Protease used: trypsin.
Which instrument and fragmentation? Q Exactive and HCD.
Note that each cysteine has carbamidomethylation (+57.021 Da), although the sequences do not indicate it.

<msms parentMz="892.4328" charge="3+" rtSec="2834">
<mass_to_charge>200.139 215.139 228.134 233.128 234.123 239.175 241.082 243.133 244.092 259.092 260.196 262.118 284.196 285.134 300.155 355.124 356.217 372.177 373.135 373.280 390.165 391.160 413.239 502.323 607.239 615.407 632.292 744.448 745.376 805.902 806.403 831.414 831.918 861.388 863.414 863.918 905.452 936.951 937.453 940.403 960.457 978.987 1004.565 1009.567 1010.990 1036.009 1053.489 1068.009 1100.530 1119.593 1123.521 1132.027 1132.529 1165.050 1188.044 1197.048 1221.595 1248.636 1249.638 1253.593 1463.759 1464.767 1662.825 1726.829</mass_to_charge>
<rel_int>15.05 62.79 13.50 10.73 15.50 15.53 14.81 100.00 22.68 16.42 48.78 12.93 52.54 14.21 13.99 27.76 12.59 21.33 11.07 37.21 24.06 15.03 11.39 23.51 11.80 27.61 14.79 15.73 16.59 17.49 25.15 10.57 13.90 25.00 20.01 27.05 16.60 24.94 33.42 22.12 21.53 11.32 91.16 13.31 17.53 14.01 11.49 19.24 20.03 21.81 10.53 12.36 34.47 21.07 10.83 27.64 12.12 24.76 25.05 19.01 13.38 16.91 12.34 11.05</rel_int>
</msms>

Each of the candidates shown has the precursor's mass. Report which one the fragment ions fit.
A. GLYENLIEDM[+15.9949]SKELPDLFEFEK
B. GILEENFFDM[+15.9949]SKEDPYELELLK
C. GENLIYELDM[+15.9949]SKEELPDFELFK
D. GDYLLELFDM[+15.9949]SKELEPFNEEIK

Candidate B, GILEENFFDM[+15.9949]SKEDPYELELLK. How many b and y ions match? 0 for A, 15 for B, 0 for C and 1 for D.

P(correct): 0.99
Marked peaks: 1004.565 [y8]; 284.196 [b3]; 260.196 [y2]; 373.280 [y3]; 937.453 [y15(2+) M+1]; 355.124 [EEN-H2O internal]; 615.407 [y5]; 863.918 [y14(2+) M+1]; 806.403 [y13(2+) M+1]; 1249.638 [y10 M+1]; 936.951 [y15(2+)]; 1248.636 [y10]; 390.165 [PYE internal]; 502.323 [y4]; 1119.593 [y9]; 372.177 [LEE internal]; 863.414 [y14(2+)]; 805.902 [y13(2+)]; 1464.767 [y12 M+1]; 745.376 [PYELEL internal]; 744.448 [y6]; 391.160 [ENF internal]; 632.292 [PYELE internal]; 831.918 [y14-CH4SO(2+) M+1]; 1463.759 [y12]; 356.217 [ILE internal]; 1132.027 [y18(2+)]; 413.239 [b4]; 373.135 [EEN internal]; 1188.044 [y19-NH3(2+)]; 831.414 [y14-CH4SO(2+)]; 1123.521 [y18-NH3(2+)]
Another precursor seems to contribute: FHSFVNEVIGDYNTLSDEEFWK/3 at m/z 892.75, with 285.134 [b2]; 861.388 [b7]; 940.403 [y7]; 960.457 [b8]; 1053.489 [y8]